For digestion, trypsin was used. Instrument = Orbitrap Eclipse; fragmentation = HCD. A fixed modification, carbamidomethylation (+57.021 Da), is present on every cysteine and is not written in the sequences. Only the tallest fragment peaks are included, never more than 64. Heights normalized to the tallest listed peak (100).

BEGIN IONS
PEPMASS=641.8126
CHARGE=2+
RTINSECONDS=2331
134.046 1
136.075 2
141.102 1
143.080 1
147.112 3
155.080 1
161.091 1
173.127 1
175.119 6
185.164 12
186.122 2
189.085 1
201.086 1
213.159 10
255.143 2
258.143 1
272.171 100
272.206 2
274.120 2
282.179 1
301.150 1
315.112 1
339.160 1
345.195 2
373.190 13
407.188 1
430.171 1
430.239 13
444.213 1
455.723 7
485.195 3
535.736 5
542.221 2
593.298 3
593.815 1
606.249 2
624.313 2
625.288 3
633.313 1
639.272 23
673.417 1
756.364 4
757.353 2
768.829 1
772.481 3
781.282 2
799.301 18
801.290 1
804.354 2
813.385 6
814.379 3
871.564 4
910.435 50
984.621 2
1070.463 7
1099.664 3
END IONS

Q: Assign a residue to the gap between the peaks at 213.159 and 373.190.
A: The distance between the peaks is 160.031, which fits the residue mass of cysteine (C) with carbamidomethylation, 160.031.

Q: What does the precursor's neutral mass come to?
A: 1281.611 Da = 2 × (m/z − 1.00728).

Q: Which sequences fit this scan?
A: VLCPGPSQGDPR
How sure: 99%
Alternative assignments: none found

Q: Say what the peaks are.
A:
175.119  y1
272.171  y2
444.213  y4
756.364  y7
813.385  y8
407.188  y8 2+
910.435  y9
455.723  y9 2+
1070.463  y10
535.736  y10 2+
213.159  b2
373.190  b3
624.313  b6
255.143  y2-NH3
185.164  a2
345.195  a3
155.080  int(PG)
274.120  int(LC)
315.112  int(CPG)
485.195  int(PSQGD)